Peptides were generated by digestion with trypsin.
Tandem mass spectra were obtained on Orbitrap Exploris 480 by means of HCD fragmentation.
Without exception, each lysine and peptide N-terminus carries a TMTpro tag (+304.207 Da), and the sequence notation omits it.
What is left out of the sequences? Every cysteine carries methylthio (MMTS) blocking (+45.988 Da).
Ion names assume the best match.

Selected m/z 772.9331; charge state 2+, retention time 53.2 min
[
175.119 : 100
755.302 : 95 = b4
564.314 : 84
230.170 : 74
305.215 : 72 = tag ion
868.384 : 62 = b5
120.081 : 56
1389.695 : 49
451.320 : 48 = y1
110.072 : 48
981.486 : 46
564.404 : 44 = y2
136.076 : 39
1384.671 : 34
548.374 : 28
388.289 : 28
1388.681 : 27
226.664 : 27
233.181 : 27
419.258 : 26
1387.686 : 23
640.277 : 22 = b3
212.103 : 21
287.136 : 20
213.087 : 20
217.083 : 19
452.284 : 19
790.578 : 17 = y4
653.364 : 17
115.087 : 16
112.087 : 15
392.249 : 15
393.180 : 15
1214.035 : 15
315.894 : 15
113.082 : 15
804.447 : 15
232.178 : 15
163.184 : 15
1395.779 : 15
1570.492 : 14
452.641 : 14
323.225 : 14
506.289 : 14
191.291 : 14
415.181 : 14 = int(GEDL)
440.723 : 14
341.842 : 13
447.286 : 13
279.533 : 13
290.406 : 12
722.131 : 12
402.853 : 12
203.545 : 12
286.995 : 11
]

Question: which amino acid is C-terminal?
Lysine (K).

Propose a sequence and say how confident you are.
CGEDLIIK - 98%